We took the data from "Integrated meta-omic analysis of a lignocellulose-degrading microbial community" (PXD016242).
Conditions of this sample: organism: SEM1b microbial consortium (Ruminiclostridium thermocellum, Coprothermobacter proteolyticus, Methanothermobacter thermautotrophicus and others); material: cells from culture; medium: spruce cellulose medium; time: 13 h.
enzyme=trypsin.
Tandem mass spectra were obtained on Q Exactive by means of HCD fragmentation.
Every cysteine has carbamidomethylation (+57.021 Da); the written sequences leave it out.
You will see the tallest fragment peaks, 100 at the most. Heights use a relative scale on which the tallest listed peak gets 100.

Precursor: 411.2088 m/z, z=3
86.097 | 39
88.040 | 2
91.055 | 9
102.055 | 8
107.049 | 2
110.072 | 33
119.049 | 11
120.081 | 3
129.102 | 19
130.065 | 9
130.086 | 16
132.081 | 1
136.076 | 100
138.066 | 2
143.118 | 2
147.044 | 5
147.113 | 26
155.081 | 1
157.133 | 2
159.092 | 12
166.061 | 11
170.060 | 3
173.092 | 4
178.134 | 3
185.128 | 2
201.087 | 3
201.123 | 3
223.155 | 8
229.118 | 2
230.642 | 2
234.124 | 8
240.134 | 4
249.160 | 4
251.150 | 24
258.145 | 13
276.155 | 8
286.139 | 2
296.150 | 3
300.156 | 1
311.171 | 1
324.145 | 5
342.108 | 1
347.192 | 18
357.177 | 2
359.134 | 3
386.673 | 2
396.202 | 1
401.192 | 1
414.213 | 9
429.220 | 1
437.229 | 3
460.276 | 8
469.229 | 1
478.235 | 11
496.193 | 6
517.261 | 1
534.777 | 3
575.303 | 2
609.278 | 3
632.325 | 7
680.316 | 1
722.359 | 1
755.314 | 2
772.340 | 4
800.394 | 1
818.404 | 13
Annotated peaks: imm L/I at 86.097, imm D at 88.040, imm E at 102.055, imm H at 110.072, y1-H2O at 129.102, y1-NH3 at 130.086, imm Y at 136.076, y1 at 147.113, int. LA-CO at 157.133, imm W at 159.092, int. AE-CO at 173.092, int. LA at 185.128, int. AE at 201.087, int. DL-CO at 201.123, int. LH-CO at 223.155, int. DL at 229.118, y4++ at 230.642, a2 at 249.160, int. LH at 251.150, y2-H2O at 258.145, y2 at 276.155, int. GDL at 286.139, int. HW-CO at 296.150, int. DLA at 300.156, int. HW at 324.145, y3 at 347.192, int. GDLA at 357.177, int. WGD at 359.134, b6++ at 386.673, b3-H2O at 396.202, y7-NH3++ at 401.192, b3 at 414.213, int. LHW at 437.229, y4 at 460.276, y8-H2O++ at 469.229, y8++ at 478.235, int. HWGD at 496.193, y9++ at 534.777, y5 at 575.303, y6 at 632.325, b6 at 772.340, y7-H2O at 800.394, y7 at 818.404
Suggested sequence: YLHWGDLAEK (secure, 99%)
Modifications: none
Elemental formula: C58H82N14O16
Monoisotopic mass: 1230.6033 Da
Share of listed intensity explained: 83%
Organism: Acetivibrio thermocellus
Observed mass: 1230.605 Da
Order not fixed by the main ion series: none